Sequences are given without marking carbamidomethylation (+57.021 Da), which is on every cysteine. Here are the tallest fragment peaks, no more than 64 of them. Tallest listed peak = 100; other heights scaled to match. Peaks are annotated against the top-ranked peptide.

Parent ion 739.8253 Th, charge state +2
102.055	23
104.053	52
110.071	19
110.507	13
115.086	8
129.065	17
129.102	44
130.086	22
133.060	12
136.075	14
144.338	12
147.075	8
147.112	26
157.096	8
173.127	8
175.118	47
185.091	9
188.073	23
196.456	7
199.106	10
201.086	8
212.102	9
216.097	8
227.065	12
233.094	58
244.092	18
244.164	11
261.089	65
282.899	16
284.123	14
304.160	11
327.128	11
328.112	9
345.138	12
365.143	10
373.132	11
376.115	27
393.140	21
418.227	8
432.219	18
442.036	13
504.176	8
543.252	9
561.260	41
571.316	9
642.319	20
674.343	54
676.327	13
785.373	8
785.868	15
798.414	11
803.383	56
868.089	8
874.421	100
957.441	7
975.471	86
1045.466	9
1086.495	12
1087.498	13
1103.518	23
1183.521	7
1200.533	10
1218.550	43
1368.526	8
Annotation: 175.118 -> y(1) | 304.160 -> y(2) | 432.219 -> y(3) | 561.260 -> y(4) | 674.343 -> y(5) | 803.383 -> y(6) | 874.421 -> y(7) | 975.471 -> y(8) | 1103.518 -> y(9) | 1218.550 -> y(10) | 261.089 -> b(2) | 376.115 -> b(3) | 504.176 -> b(4) | 543.252 -> y(4)-H2O | 785.373 -> y(6)-H2O | 1086.495 -> y(9)-NH3 | 1200.533 -> y(10)-H2O | 233.094 -> a(2) | 201.086 -> internal AE | 216.097 -> internal DQ-CO | 244.092 -> internal DQ | 327.128 -> internal DQT-H2O | 345.138 -> internal DQT | 373.132 -> internal EDQ | 102.055 -> immonium E | 104.053 -> immonium M | 1087.498 -> y(9)-NH3 iso1
First choice: MEDQTAEIEQER
Confidence in the match: firm
Mods: none | Elemental formula: C58H95N17O26S | Calculated mass: 1477.6355 Da | Precursor mass error: +0.4 ppm | Share of listed intensity explained: 63% | Bond coverage: 10 of 11 | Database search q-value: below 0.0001 | Measured neutral mass: 1477.636 Da | Stretches of unproven order: M1-E2

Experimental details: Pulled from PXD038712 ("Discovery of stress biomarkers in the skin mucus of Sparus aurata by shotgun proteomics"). The sample originates from Sparus aurata. Cleavage enzyme: trypsin. Instrument used: Q Exactive.